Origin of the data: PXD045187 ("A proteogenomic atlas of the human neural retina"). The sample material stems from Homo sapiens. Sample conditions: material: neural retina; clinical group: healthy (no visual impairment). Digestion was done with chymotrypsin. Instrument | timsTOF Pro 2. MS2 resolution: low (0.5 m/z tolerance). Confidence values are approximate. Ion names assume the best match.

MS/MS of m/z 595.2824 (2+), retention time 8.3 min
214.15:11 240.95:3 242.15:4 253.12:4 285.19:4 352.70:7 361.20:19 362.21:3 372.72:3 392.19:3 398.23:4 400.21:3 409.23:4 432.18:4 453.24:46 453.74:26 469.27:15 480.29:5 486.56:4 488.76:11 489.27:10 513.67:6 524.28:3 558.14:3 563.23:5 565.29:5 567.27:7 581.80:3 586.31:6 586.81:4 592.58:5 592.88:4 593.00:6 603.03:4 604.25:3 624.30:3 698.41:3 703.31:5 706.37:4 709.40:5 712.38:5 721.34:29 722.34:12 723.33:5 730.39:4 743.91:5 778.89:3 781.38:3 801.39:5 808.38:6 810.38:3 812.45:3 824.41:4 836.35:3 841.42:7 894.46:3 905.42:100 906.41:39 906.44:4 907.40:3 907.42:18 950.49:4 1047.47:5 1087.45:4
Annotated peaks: 253.12: y2, 409.23: y3, 480.29: y4, 567.27: y5, 624.30: y6, 721.34: y7, 361.20: y7++, 808.38: y8, 905.42: y9, 453.24: y9++, 488.76: y10++, 1047.47: y11, 524.28: y11++, 214.15: b3, 285.19: b4, 469.27: b6, 781.38: b10, 392.19: y3-NH3, 703.31: y7-H2O, 586.31: precursor-H2O++, 722.34: y7 M+1, 906.41: y9 M+1
Best hit: AAAAPSPGSARSM[Oxidation]
ID confidence: 99%
Modifications: oxidation on M13
Formula: C47H80N16O18S
Monoisotopic mass: 1188.5557 Da
Mass error: -4.6 ppm
Bonds covered: 10 of 12
Source protein: Cdc42 effector protein 4 (CDC42EP4, Q9H3Q1)
Species: Homo sapiens
Peptide ends: one end was not made by the enzyme